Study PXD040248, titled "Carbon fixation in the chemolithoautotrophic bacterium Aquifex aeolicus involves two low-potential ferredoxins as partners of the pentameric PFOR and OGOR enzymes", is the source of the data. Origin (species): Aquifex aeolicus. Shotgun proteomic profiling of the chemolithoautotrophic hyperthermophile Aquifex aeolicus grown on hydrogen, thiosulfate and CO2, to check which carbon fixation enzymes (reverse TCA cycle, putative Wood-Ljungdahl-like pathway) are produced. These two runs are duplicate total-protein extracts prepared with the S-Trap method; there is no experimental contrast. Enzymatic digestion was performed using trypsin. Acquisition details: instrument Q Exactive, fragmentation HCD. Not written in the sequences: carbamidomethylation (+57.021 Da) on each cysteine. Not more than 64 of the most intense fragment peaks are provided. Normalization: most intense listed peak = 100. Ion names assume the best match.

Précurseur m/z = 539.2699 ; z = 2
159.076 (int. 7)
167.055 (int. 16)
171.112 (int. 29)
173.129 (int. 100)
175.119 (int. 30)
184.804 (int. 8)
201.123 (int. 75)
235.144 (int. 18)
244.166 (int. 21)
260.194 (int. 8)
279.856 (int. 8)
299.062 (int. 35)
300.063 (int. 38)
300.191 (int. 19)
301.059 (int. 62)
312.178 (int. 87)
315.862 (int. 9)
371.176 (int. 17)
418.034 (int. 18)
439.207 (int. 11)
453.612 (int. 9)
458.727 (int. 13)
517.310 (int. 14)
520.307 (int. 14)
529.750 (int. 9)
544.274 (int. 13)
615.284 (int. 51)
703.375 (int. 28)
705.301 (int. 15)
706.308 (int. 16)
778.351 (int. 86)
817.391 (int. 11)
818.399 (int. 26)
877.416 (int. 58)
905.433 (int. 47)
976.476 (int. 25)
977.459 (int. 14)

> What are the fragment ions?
{"175.119": "y1", "312.178": "y2", "615.284": "y5", "778.351": "y6", "877.416": "y7", "439.207": "y7++", "201.123": "b2", "300.191": "b3", "173.129": "a2"}

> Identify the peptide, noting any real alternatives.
{"SIVYSTDHR": 0.99}

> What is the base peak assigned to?
The signal at m/z 173.129 corresponds to a2, namely the first 2 residues (SI), charge 1+, minus CO.